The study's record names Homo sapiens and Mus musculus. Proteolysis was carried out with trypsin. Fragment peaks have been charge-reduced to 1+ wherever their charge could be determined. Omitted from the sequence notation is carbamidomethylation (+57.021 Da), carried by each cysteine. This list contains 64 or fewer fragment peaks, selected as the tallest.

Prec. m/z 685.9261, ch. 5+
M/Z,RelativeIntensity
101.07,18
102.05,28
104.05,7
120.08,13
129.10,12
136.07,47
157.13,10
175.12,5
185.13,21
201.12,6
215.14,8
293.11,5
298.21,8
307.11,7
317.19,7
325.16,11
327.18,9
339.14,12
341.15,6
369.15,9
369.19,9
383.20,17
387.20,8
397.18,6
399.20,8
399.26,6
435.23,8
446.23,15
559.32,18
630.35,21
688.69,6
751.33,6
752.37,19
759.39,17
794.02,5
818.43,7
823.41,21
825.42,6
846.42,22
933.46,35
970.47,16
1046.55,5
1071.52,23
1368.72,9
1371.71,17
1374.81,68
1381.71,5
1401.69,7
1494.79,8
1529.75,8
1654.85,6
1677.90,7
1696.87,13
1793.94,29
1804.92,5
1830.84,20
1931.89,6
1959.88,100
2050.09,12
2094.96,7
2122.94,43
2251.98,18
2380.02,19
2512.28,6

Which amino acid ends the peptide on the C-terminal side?
R, that is, arginine.

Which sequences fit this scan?
KAKVDEFPLCGHM(ox)VSDEYEQLSSEALEAAR - confident

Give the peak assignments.
101.07: imm. Q, 102.05: imm. E, 104.05: imm. M, 120.08: imm. F, 136.07: imm. Y, 157.13: internal AL-CO, 175.12: y1, 185.13: internal AL, 201.12: internal LS, 293.11: internal EY, 317.19: y3, 446.23: y4, 559.32: y5, 630.35: y6, 751.33: b19+++, 759.39: y7, 794.02: b20+++, 818.43: b7, 846.42: y8, 933.46: y9, 1046.55: y10, 1830.84: b16, 1931.89: a17, 1959.88: b17, 2122.94: b18, 2251.98: b19, 2380.02: b20

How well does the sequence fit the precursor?
The expected m/z is 685.9256, making the error +0.8 ppm.